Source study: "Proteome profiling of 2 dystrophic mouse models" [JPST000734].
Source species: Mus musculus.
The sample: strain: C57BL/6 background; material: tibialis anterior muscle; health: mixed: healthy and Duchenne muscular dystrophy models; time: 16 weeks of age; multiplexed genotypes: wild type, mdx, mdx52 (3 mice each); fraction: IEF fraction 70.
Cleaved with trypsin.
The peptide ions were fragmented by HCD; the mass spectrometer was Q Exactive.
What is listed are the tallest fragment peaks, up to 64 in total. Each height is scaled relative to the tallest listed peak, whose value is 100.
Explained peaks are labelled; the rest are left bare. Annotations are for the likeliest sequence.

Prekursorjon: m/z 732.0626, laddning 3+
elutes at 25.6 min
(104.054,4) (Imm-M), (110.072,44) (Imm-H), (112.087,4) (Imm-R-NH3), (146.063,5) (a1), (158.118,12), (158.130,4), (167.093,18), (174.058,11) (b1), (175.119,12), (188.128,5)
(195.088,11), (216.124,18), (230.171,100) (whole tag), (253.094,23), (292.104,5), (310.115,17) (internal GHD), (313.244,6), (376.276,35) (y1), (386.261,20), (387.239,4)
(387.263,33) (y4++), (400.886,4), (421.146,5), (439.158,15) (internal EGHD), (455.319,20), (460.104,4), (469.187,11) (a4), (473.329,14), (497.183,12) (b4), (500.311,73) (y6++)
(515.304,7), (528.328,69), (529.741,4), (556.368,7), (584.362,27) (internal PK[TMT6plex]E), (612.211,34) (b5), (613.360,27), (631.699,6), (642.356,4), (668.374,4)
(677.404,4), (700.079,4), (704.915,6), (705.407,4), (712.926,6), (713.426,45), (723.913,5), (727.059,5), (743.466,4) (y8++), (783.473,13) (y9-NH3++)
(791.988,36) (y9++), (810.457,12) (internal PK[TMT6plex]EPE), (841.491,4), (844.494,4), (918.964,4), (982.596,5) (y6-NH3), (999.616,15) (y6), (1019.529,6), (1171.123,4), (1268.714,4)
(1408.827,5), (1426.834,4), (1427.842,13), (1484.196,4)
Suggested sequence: [Acetyl]-MEGHDPK[TMT6plex]EPEQLRK[TMT6plex]
Certainty: high
Chemical formula: C89[13C]8H158N24[15N]2O29S
Calculated mass: 2193.1618 Da
Precursor error: +1.9 ppm
Explained intensity: 54%
Bonds covered: 7 of 13
Organism: Mus musculus
Stretches of unproven order: E2-H4, K7-E8, P9-E10, Q11-R13